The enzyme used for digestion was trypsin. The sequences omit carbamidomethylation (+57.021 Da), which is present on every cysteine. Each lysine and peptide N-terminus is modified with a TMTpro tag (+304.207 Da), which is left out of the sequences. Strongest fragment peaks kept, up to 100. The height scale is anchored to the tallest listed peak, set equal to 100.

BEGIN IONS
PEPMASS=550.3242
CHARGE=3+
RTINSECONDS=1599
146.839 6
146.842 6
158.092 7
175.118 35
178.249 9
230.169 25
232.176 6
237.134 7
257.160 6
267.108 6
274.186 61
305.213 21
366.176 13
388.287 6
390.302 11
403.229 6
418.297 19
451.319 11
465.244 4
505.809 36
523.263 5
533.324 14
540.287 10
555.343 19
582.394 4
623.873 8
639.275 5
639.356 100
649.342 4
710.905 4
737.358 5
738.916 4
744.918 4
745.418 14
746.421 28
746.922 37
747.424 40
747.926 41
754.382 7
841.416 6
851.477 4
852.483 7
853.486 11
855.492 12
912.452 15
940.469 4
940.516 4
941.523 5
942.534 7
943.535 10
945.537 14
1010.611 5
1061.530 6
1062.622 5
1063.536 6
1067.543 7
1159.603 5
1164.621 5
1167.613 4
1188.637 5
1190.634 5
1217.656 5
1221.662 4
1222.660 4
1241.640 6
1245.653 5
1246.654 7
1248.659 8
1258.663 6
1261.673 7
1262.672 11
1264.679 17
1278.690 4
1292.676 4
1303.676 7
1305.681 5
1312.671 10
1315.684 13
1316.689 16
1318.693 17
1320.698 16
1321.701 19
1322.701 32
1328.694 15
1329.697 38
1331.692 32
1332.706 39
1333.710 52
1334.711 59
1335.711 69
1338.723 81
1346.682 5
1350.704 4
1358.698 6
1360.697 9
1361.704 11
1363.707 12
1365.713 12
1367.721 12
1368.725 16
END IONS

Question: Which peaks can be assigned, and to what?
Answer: 175.118: y1 +R, 274.186: y2 +V, 403.229: y3 +E, 540.287: y4 +H, 639.356: y5 +V, 754.382: y6 +D, 841.416: y7 +S, 912.452: y8 +A, 1010.611: b4, 505.809: b4++, 555.343: b5++ +V, 623.873: b6++ +H, 158.092: y1-NH3, 257.160: y2-NH3, 523.263: y4-NH3, 737.358: y6-NH3, 366.176: internal VHE, 465.244: internal VHEV, 305.213: whole tag

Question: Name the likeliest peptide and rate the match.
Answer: KASDVHEVR, probability 99%

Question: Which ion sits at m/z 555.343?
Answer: Peak m/z 555.343 -> b5++: the first 5 residues (KASDV), charge 2+.

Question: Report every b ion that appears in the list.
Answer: b4, b5 and b6.

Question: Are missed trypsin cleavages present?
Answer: Yes, 1; the enzyme did not cut after K1.